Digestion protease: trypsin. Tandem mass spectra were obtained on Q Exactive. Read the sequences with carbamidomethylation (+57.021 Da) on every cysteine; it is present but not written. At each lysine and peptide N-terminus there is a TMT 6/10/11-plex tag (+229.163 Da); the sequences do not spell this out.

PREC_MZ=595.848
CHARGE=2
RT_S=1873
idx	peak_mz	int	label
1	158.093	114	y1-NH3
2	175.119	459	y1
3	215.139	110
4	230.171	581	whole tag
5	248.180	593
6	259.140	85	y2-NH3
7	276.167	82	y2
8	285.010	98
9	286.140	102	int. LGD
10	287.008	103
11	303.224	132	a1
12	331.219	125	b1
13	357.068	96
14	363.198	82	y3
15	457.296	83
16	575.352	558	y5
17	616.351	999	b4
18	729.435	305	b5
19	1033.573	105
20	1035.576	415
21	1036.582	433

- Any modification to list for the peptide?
  No.

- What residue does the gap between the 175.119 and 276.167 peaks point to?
  With a residue mass of 101.048, threonine (T) matches the gap of 101.048.

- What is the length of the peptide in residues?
  Residue count: 9.

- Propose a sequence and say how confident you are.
  TLGDIVSTR 0.99